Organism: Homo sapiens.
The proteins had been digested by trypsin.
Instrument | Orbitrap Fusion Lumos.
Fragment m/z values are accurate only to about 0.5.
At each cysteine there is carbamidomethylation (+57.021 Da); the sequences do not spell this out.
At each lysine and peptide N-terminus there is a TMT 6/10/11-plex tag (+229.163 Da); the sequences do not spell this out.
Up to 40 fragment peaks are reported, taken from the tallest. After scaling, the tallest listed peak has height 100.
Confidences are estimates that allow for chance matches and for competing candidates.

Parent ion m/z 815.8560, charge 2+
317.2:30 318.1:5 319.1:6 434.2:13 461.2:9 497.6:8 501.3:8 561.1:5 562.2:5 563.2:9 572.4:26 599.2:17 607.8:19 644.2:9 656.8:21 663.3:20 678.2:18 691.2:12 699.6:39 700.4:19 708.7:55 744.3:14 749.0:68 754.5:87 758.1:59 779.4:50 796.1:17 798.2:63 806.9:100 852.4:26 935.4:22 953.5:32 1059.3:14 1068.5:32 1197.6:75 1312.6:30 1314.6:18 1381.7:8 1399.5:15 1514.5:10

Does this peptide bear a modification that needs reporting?
Yes. Reportable: phosphorylation on S5.

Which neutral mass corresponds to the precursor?
By the relation M = (m/z − 1.00728) × 2, M is 1629.697 Da.

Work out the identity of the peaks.
y3 +SNV at 319.1 | y4 +D at 434.2 | y5 +E at 563.2 | y6 +D at 678.2 | y7 +T at 779.4 | y9 +S[Phospho]I at 1059.3 | y12 +PSA at 1314.6 | b1 +S at 317.2 | b3 +PS at 501.3 | b4 +A at 572.4 | b6 +S[Phospho]I at 852.4 | b7 +T at 953.5 | b8 +D at 1068.5 | b9 +E at 1197.6 | b10 +D at 1312.6 | b11 +S at 1399.5 | b6-H3PO4 at 754.5 | b7-H2O at 935.4 | b11-H2O at 1381.7 | p-H2O^2 at 806.9

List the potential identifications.
SPSAS[Phospho]ITDEDSNV
Reliability: 98%
Other possibilities: -

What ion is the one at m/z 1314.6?
It is y12 at m/z 1314.6: the last 12 residues (PSASITDEDSNV), charge 1+.

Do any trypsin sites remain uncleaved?
None present.